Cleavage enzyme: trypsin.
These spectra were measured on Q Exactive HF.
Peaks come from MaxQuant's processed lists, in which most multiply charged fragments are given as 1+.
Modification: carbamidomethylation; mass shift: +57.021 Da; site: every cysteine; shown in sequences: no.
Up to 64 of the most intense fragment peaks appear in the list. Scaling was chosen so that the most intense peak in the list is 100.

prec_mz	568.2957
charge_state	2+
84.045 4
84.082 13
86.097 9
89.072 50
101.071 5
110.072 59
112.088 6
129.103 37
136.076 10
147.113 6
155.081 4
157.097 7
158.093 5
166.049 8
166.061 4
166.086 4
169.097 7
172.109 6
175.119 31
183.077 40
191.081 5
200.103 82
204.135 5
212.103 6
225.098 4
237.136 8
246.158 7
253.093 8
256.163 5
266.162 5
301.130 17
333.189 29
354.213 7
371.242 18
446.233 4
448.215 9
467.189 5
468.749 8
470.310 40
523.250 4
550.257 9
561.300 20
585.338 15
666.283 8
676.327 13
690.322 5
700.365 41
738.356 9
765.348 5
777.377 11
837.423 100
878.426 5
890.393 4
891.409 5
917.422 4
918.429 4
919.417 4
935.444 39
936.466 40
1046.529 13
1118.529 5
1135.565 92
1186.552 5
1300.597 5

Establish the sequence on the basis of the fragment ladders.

Precursor m/z = 568.2957, charge = 2+, neutral mass = 1134.577 Da.

From the C-terminus, the y series, with water plus one proton (19.018) as its origin:
y1 175.119: +156.101 = R
y3 371.242: +196.123 = a gap that fits P + V (order open)
y4 470.310: +99.068 = V
y5 585.338: +115.028 = D
y6 700.365: +115.027 = D
y7 837.423: +137.058 = H
What is left from the last y ion to MH+: 298.16 = a stretch that the mass alone does not identify

Take a proton (1.007) as the start and read the b series from the N-terminus:
b2 200.103: +199.096 = a gap that fits A + Q (order open)
b 666.283: +466.180 = a stretch that the mass alone does not identify
b 765.348: +99.065 = V
Taking water and the last b ion from MH+ leaves 352.23 = a stretch that the mass alone does not identify

The complement of y 837.423 lies 99.07 from b 200.103: V

From these steps alone: <199.096>VHDDV<196.123>R.

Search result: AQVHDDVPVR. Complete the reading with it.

199.096 = AQ (calculated 199.096)
196.123 = PV (calculated 196.121)
Peptide mass: 1134.578 Da (calculated).

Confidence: 99%
Peak labels: 837.423 [y7], 200.103 [b2], 110.072 [imm H], 700.365 [y6], 470.310 [y4], 183.077 [b2-NH3], 175.119 [y1], 371.242 [y3], 585.338 [y5], 237.136 [VH internal], 468.749 [y8++], 253.093 [HD internal], 666.283 [b6], 354.213 [y3-NH3], 172.109 [a2], 112.088 [imm R-NH3], 467.189 [VHDD internal], 765.348 [b7], 101.071 [imm Q], 158.093 [y1-NH3], 84.045 [imm Q-NH3], 225.098 [HD-CO internal]